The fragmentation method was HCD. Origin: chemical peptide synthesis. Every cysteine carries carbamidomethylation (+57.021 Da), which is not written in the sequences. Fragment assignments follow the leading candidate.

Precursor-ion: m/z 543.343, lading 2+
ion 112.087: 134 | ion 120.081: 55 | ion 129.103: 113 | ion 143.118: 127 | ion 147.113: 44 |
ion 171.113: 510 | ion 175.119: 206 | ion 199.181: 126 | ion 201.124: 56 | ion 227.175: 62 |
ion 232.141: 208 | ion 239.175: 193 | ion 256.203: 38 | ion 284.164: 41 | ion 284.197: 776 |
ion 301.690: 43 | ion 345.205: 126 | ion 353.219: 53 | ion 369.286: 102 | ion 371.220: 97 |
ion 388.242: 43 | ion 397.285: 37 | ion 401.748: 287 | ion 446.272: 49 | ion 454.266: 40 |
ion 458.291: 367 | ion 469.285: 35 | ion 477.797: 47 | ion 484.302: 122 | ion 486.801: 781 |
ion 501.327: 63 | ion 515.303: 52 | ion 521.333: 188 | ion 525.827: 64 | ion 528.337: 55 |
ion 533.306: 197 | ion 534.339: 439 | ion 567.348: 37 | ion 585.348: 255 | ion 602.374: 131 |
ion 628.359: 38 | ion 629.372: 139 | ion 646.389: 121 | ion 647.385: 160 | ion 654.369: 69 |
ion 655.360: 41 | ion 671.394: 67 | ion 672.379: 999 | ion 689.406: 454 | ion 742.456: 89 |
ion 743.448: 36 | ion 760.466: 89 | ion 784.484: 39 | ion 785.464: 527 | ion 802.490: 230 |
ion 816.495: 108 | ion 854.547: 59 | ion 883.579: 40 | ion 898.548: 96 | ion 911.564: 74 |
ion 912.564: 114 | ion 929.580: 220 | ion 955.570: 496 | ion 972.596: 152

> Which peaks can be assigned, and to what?
imm R-NH3: 112.087
a2: 143.118
b2: 171.113
y1: 175.119
int LL-CO: 199.181
int LS: 201.124
int LL: 227.175
y2: 232.141
a3: 256.203
b3: 284.197
y5++: 301.690
y6++: 345.205
a4: 369.286
y3: 388.242
b4: 397.285
y7++: 401.748
y8++: 458.291
y9-H2O++: 477.797
y4-NH3: 484.302
y9++: 486.801
y4: 501.327
p-H2O++: 534.339
b6-H2O: 567.348
y5-NH3: 585.348
y5: 602.374
y6-H2O: 671.394
y6-NH3: 672.379
y6: 689.406
y7-H2O: 784.484
y7-NH3: 785.464
y7: 802.490
b8: 854.547
a9: 883.579
y8-NH3: 898.548
b9: 911.564
y9-NH3: 955.570
y9: 972.596

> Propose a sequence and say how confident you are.
* IGLLSTLRGR 0.99

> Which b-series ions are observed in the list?
b2, b3, b4, b8 and b9.